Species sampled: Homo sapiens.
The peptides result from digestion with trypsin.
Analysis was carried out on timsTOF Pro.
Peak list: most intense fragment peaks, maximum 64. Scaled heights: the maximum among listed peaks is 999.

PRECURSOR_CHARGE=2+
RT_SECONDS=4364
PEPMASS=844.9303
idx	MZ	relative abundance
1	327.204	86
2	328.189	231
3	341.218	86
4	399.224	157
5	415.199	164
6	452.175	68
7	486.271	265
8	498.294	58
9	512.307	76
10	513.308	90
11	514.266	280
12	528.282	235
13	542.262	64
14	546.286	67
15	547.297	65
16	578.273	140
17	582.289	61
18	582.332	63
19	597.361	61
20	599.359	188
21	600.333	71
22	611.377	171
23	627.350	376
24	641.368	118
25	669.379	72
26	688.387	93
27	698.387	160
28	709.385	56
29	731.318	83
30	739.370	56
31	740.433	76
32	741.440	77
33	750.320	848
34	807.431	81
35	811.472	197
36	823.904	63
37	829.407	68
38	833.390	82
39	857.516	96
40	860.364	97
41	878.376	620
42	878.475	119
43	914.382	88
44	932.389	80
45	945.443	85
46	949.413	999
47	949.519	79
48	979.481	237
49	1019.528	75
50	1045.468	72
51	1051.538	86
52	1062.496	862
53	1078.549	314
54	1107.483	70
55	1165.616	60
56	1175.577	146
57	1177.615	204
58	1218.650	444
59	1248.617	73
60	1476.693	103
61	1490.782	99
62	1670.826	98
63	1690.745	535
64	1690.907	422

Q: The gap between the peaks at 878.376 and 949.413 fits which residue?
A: The match is alanine (A): gap 71.037, residue mass 71.037.

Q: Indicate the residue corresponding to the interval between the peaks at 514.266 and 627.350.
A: With a residue mass of 113.084, leucine or isoleucine (L/I) matches the gap of 113.084.

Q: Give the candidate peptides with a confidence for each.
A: LVDWLLAQGDC(pam)QTR - confident

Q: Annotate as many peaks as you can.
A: b3 (328.189) | internal-DWL (415.199) | a4 (486.271) | b4 (514.266) | internal-DWLL (528.282) | y4 (578.273) | a5 (599.359) | b5 (627.350) | b6 (740.433) | y6 (750.320) | b7 (811.472) | y7-H2O (860.364) | y7 (878.376) | y8-NH3 (932.389) | y8 (949.413) | y9-NH3 (1045.468) | y9 (1062.496) | y10 (1175.577) | y12 (1476.693)

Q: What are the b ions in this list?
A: b3, b4, b5, b6 and b7.

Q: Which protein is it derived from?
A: Phosphatidylinositol 3,4,5-trisphosphate-dependent Rac exchanger 1 protein (PREX1, Q8TCU6), residues 548 to 561.

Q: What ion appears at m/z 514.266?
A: It is b4 at m/z 514.266: the first 4 residues (LVDW), charge 1+.

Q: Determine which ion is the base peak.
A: Identity of m/z 949.413: y8 - the last 8 residues (AQGDCQTR), charge 1+.